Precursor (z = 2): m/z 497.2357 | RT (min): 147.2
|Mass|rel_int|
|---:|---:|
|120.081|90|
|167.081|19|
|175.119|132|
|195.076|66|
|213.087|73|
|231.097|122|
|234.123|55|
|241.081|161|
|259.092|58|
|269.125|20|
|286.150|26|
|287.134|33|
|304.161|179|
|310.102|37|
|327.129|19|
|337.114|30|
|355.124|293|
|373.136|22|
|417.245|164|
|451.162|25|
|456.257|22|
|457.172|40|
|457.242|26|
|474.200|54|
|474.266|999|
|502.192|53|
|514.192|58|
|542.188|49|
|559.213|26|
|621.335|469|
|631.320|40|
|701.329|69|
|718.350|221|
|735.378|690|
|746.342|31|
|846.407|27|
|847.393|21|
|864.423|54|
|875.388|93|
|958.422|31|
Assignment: EENFGIER
P(correct): 0.99
Formula: C42H64N12O16 | Monoisotopic mass: 992.4563 Da | Mass error: +0.5 ppm | Share of listed intensity explained: 83% | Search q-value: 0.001 | Residues the ladder does not order: none
Fragment assignments:
120.081  immonium F
175.119  y1
231.097  a2
241.081  b2-H2O
259.092  b2
286.150  y2-H2O
287.134  y2-NH3
304.161  y2
355.124  b3-H2O
373.136  b3
417.245  y3
456.257  y4-H2O
457.242  y4-NH3
474.266  y4
502.192  b4-H2O
559.213  b5-H2O
621.335  y5
718.350  y6-NH3
735.378  y6
846.407  y7-H2O
847.393  y7-NH3
864.423  y7

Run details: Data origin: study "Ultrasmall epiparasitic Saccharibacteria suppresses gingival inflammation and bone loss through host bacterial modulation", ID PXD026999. The analysed material came from Schaalia odontolytica. The study asks how association with the ultrasmall epibiont Saccharibacteria (TM7) changes its host bacterium Schaalia odontolytica XH001 and its ability to induce periodontal inflammation. Cell wall proteomes of XH001 cultures with and without the TM7 epibiont (5 biological replicates each) were compared by nanoLC-MS/MS. Sample conditions: material: cell wall; medium: brain heart infusion (BHI) broth; time: 24 h growth; extract: mutanolysin-released cell wall proteins. Proteins were cut into peptides with trypsin. The instrument was Orbitrap Fusion.